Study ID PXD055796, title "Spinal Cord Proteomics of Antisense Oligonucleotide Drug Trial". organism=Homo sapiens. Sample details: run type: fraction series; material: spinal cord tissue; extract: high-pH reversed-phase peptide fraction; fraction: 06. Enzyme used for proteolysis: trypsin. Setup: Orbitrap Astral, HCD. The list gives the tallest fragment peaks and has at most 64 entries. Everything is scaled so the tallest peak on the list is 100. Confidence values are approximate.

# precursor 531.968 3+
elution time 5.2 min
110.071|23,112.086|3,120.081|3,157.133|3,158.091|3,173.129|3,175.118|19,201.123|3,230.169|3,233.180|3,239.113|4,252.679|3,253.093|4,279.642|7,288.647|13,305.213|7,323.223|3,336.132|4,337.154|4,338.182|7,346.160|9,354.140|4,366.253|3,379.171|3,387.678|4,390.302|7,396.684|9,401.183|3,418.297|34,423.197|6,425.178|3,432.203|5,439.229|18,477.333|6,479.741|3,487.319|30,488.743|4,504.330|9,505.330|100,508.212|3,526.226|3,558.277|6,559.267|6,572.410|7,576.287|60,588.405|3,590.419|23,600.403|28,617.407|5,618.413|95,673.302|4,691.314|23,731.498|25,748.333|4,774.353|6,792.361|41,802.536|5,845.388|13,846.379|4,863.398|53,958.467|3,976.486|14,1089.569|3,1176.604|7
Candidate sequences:
#1 [TMTpro]-LSIIATDHTYR, 99%
Molecular formula: C65[13C]7H117N17[15N]2O21
Bonds covered: 10 of 10
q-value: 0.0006
Protein: Collagen alpha-1(VI) chain (COL6A1, P12109)
Residues whose order the peaks leave open: none
Peak labels:
110.071  H immonium
112.086  R-NH3 immonium
158.091  y(1)-NH3
173.129  internal SI-CO
175.118  y(1)
201.123  internal SI
239.113  internal HT
253.093  internal DH
279.642  y(4)-H2O++
288.647  y(4)++
305.213  cleaved tag
336.132  internal TDH-H2O
337.154  y(5)-H2O++
338.182  y(2)
346.160  y(5)++
354.140  internal TDH
387.678  y(6)-H2O++
390.302  a(1)
396.684  y(6)++
418.297  b(1)
423.197  y(7)-H2O++
425.178  internal ATDH
432.203  y(7)++
439.229  y(3)
477.333  a(2)
479.741  y(8)-H2O++
487.319  b(2)-H2O
488.743  y(8)++
505.330  b(2)
558.277  y(4)-H2O
559.267  y(4)-NH3
576.287  y(4)
590.419  a(3)
600.403  b(3)-H2O
618.413  b(3)
673.302  y(5)-H2O
691.314  y(5)
731.498  b(4)
774.353  y(6)-H2O
792.361  y(6)
802.536  b(5)
845.388  y(7)-H2O
846.379  y(7)-NH3
863.398  y(7)
958.467  y(8)-H2O
976.486  y(8)
1089.569  y(9)
1176.604  y(10)